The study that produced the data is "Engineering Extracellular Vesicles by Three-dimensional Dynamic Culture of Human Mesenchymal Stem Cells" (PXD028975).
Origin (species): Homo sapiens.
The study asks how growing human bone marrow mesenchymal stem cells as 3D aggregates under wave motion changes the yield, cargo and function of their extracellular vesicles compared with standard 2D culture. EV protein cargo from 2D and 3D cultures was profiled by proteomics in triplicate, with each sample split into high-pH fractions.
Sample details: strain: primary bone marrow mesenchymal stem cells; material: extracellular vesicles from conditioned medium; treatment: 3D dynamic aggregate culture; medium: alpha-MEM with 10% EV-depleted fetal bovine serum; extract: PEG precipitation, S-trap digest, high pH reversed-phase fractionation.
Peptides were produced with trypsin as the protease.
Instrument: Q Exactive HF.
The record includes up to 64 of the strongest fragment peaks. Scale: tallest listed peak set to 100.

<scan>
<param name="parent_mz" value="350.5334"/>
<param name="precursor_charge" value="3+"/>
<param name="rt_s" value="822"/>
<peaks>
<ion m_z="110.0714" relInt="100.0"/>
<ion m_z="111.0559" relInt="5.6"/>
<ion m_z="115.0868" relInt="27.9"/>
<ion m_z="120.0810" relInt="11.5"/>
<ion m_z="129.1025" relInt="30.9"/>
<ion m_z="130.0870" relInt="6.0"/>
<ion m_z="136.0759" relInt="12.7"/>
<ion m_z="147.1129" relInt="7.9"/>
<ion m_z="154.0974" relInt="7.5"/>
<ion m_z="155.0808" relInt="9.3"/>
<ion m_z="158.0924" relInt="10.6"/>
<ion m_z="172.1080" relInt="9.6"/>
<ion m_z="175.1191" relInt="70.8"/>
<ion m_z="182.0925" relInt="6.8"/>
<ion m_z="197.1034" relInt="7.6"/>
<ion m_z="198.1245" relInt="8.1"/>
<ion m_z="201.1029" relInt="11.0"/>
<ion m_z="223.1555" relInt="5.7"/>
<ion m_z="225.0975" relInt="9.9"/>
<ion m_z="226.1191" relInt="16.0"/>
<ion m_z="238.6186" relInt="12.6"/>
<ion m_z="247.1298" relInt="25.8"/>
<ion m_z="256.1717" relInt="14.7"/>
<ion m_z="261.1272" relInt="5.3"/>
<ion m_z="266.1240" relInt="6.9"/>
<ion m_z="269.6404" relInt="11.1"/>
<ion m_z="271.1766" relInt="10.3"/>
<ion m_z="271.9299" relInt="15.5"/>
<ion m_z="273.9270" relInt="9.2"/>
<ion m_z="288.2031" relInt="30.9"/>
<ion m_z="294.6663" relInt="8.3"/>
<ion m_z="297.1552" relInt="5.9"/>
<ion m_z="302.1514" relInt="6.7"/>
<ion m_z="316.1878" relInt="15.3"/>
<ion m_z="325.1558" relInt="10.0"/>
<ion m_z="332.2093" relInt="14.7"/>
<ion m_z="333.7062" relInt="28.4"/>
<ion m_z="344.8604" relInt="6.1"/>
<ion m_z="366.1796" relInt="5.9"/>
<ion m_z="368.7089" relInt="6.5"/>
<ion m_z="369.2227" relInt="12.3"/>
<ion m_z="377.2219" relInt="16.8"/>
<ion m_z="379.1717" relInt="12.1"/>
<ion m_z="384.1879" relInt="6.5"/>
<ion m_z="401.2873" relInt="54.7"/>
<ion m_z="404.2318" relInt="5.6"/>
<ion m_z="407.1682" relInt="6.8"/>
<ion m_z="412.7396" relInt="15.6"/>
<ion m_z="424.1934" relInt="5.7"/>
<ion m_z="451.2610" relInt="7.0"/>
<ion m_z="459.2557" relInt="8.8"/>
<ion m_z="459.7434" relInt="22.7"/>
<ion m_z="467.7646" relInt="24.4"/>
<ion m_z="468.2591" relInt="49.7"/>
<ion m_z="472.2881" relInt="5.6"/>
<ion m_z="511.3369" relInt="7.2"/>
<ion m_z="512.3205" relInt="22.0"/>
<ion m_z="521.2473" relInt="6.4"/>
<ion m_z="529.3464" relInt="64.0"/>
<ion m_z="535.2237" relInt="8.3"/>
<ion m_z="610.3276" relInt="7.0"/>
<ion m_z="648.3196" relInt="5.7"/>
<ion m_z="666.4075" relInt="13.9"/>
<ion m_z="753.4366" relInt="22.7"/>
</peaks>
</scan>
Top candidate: PQASHQLLR (near certain)
Modifications: none
Chemical formula: C45H76N16O13
Share of listed intensity explained: 63%
Protein match: Uroporphyrinogen decarboxylase (UROD, P06132)
Position in protein: 185-193
Marked peaks: 110.0714 -> imm H | 158.0924 -> y1-NH3 | 175.1191 -> y1 | 197.1034 -> internal SH-CO | 198.1245 -> a2 | 225.0975 -> internal SH | 226.1191 -> b2 | 261.1272 -> b5^2 | 266.1240 -> internal HQ | 271.1766 -> y2-NH3 | 288.2031 -> y2 | 297.1552 -> b3 | 325.1558 -> b6^2 | 333.7062 -> y5^2 | 344.8604 -> parent-NH3^3 | 366.1796 -> b4-H2O | 368.7089 -> y6-NH3^2 | 377.2219 -> y6^2 | 384.1879 -> b4 | 401.2873 -> y3 | 404.2318 -> y7-NH3^2 | 412.7396 -> y7^2 | 424.1934 -> internal QASH | 467.7646 -> y8-H2O^2 | 468.2591 -> y8-NH3^2 | 511.3369 -> y4-H2O | 512.3205 -> y4-NH3 | 521.2473 -> b5 | 529.3464 -> y4 | 666.4075 -> y5 | 753.4366 -> y6